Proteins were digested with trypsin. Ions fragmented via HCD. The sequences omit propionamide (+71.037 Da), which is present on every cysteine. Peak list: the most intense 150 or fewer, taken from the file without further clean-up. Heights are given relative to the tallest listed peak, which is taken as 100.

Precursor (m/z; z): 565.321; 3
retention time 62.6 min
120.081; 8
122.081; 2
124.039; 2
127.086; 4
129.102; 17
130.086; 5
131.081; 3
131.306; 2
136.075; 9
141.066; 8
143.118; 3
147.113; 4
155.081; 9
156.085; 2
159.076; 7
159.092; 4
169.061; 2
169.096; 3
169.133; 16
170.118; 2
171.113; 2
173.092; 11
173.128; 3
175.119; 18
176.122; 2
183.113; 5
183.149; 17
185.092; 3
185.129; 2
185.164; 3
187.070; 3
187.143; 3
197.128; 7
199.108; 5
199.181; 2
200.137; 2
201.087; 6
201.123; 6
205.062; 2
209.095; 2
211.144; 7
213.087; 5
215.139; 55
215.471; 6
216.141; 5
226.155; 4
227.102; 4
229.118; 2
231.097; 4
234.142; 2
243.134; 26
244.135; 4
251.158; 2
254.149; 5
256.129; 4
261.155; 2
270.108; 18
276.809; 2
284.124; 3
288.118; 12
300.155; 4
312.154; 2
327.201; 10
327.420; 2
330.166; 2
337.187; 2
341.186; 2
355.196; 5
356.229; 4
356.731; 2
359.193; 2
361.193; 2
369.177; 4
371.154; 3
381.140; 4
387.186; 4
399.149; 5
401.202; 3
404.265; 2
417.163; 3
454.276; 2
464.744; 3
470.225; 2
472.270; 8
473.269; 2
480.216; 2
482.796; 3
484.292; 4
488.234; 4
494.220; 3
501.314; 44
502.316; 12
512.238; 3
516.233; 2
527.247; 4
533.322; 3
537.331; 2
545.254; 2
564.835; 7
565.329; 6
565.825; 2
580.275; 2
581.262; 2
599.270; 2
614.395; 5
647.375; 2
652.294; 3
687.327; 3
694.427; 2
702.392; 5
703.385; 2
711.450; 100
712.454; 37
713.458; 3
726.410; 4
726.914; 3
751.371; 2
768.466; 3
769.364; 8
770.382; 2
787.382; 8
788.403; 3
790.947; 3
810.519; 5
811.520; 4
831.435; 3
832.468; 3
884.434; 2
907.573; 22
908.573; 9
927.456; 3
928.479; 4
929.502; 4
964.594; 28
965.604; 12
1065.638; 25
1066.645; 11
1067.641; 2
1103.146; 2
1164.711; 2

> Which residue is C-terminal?
Arginine [R].

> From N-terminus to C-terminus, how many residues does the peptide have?
It has 16 residues.

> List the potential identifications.
LEGTEVTGPVPLPTKR (confidence 99%)

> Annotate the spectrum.
m/z 127.086: internal GP-CO
m/z 131.081: internal GT-CO
m/z 141.066: internal GT-H2O
m/z 155.081: internal GP
m/z 156.085: internal GP isotope
m/z 159.076: internal GT
m/z 169.061: internal EG-H2O
m/z 169.133: internal PV-CO
m/z 171.113: internal PT-CO
m/z 173.128: internal VT-CO
m/z 175.119: y1
m/z 176.122: y1 isotope
m/z 183.113: internal VT-H2O
m/z 183.149: internal PL-CO
m/z 187.070: internal EG
m/z 197.128: internal PV
m/z 199.108: internal PT
m/z 201.123: internal VT
m/z 211.144: internal PL
m/z 213.087: internal TE-H2O
m/z 215.139: a2
m/z 216.141: a2 isotope
m/z 229.118: internal EV
m/z 231.097: internal TE
m/z 243.134: b2
m/z 244.135: b2 isotope
m/z 251.158: y4++
m/z 254.149: internal GPV
m/z 256.129: internal TGP
m/z 270.108: internal EGT-H2O
m/z 288.118: internal EGT
m/z 300.155: b3
m/z 312.154: internal TEV-H2O
m/z 327.201: internal PTK
m/z 330.166: internal TEV
m/z 355.196: internal VTGP
m/z 356.229: y6++
m/z 356.731: y6++ isotope
m/z 387.186: internal GTEV
m/z 401.202: b4
m/z 404.265: y3
m/z 417.163: internal EGTE
m/z 482.796: y9++
m/z 484.292: y4-NH3
m/z 501.314: y4
m/z 502.316: y4 isotope
m/z 512.238: b5-H2O
m/z 533.322: y10++
m/z 614.395: y5
m/z 647.375: y12++
m/z 694.427: y6-NH3
m/z 711.450: y6
m/z 712.454: y6 isotope
m/z 713.458: y6 2nd isotope
m/z 726.410: y14++
m/z 726.914: y14++ isotope
m/z 769.364: b8-H2O
m/z 787.382: b8
m/z 810.519: y7
m/z 811.520: y7 isotope
m/z 884.434: b9
m/z 907.573: y8
m/z 908.573: y8 isotope
m/z 964.594: y9
m/z 965.604: y9 isotope
m/z 1065.638: y10
m/z 1066.645: y10 isotope
m/z 1067.641: y10 2nd isotope
m/z 1164.711: y11

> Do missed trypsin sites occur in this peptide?
1; cleavage was missed after K15.

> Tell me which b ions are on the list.
b2, b3, b4, b8 and b9.